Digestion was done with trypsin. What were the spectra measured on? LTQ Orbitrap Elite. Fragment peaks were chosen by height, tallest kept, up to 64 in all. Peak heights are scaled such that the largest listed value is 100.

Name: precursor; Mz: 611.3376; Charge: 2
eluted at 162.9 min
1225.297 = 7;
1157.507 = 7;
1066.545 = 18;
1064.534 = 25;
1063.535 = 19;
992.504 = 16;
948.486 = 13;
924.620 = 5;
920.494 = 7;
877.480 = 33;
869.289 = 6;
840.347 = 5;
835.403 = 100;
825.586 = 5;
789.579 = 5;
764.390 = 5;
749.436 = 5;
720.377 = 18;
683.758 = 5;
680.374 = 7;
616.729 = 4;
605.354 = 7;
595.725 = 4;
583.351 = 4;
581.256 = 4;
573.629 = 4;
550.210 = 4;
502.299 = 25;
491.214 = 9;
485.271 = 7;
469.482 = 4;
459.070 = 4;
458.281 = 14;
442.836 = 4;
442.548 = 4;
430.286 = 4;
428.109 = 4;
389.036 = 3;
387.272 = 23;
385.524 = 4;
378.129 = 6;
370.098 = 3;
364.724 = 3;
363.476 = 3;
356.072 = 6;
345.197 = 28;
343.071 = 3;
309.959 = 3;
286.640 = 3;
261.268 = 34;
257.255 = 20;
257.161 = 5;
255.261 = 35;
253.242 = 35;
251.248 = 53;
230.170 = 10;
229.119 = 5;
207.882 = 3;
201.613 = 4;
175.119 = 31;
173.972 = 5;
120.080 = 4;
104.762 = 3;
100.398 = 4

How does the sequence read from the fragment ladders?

In neutral form, the 2+ precursor at m/z 611.3376 has a mass of 1220.661 Da.

From the C-terminus, the y series, with water plus one proton (19.018) as its origin:
y1 175.119: +156.101 = R
y3 387.272: +212.153 = a gap, perhaps L/I + V
y4 502.299: +115.027 = D
y6 764.390: +262.091 = a gap, perhaps D + F, or M + M
y7 877.480: +113.090 = L/I
Spacing between the final y ion and MH+: 344.19 = D with the terminal +229.16

Start at 1.007 (a proton) and follow the b series from the N-terminus:
b1 345.197: +344.190 = D with the terminal +229.16
b2 458.281: +113.084 = L/I
b3 605.354: +147.073 = F
b4 720.377: +115.023 = D
b5 835.403: +115.026 = D
b6 948.486: +113.083 = L/I
Subtract the last b ion from the whole peptide (MH+, less water): 255.17 = a gap, perhaps R + V

Given the precursor mass, the b ion at 948.486 and the y ion at 175.119 break bonds that are 99.07 apart: V

Calculated mass 1220.660 Da; matched peptide [+229.1629]-DIFDDLVR. The masses do not tell L from I, so that choice is not read from the ladders.

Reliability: 99%
Assigned peaks: b5 835.403, y7 877.480, y1 175.119, b1 345.197, y4 502.299, y3 387.272, b4 720.377, b2 458.281, b6 948.486, whole tag 230.170, internal IFDD 491.214, y4-17 485.271, b3 605.354, a6 920.494, internal FDD 378.129, y6 764.390, internal DL 229.119, y2-17 257.161, F immonium 120.080, a2 430.286